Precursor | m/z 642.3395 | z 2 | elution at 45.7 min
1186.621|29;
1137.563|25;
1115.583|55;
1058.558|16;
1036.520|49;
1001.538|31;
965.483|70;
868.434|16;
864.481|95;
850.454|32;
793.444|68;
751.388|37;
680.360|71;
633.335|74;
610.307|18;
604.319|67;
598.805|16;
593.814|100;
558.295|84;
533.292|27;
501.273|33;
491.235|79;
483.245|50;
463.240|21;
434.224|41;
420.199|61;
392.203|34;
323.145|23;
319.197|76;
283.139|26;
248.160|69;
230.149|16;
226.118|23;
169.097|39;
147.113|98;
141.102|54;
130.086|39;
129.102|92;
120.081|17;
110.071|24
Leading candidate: PAGGHAIFVDATK 0.99
Calculated mass: 1282.6670 Da
Precursor mass error: -2.0 ppm
Matched intensity: 97%
Interpreted peaks:
ion	m/z
y1 +K	147.113
y2 +T	248.160
y3 +A	319.197
y4 +D	434.224
y5 +V	533.292
y6 +F	680.360
y7 +I	793.444
y8 +A	864.481
y9 +H	1001.538
y9^2	501.273
y10 +G	1058.558
y11 +G	1115.583
y11^2	558.295
y12 +A	1186.621
y12^2	593.814
b2 +PA	169.097
b3 +G	226.118
b4 +G	283.139
b5 +H	420.199
b6 +A	491.235
b7 +I	604.319
b8 +F	751.388
b9 +V	850.454
b10 +D	965.483
b10^2	483.245
b11 +A	1036.520
b12 +T	1137.563
y1-18	129.102
y1-17	130.086
y2-18	230.149
a2	141.102
a5	392.203
a6	463.240
precursor-18^2	633.335
AGGH internal	323.145
imm(H)	110.071
imm(F)	120.081

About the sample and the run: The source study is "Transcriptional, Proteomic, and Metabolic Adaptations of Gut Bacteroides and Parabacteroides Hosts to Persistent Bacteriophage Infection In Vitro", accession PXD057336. The protein sample was treated with trypsin for digestion. Data were collected with HCD fragmentation on Orbitrap Exploris 480.